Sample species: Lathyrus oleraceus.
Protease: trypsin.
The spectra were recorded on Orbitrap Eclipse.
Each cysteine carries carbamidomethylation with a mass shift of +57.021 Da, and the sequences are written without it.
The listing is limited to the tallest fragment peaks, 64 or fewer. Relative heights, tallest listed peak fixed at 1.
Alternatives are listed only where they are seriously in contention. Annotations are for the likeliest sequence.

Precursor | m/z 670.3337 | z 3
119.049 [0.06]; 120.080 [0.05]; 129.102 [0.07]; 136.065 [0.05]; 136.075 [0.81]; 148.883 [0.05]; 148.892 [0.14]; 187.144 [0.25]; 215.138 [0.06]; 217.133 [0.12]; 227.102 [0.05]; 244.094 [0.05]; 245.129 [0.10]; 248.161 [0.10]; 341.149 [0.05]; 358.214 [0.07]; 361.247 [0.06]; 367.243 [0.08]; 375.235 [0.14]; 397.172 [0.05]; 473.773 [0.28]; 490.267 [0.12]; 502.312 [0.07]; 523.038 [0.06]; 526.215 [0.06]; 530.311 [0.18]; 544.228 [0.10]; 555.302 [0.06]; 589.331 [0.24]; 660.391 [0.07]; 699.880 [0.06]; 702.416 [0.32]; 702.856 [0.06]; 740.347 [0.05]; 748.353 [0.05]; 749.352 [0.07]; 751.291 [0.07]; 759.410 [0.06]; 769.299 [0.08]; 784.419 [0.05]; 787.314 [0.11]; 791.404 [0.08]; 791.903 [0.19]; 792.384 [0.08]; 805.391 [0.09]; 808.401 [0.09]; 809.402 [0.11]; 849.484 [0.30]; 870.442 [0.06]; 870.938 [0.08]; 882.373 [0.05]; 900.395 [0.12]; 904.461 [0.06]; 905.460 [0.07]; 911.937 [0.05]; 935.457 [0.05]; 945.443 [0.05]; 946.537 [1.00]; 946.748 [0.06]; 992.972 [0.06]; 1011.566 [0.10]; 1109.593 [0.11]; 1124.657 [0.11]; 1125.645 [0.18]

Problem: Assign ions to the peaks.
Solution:
375.235 → y3+ +LSR
490.267 → y4+ +D
589.331 → y5+ +V
702.416 → y6+ +L
849.484 → y7+ +F
946.537 → y8+ +P
473.773 → y8++
1109.593 → y9+ +Y
555.302 → y9++
244.094 → b2+ +EN
341.149 → b3+ +P
787.314 → b7+
900.395 → b8+ +I
358.214 → y3-NH3+
769.299 → b7-H2O+
217.133 → int. PF-CO
227.102 → int. PE
245.129 → int. PF
544.228 → int. PESTE
120.080 → Imm-F
136.075 → Imm-Y

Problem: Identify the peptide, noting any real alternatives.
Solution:
* ENPESTEIYPFLVDLSR | 99%
Further peaks fit a co-eluting peptide: RPIYYDEGTRPM(ox)LYDEGLEITK (4+), giving y2+ 248.161, y3+ 361.247, b3+ 367.243, b4+ 530.311, y6+ 660.391, b6+ 808.401, y8+ 904.461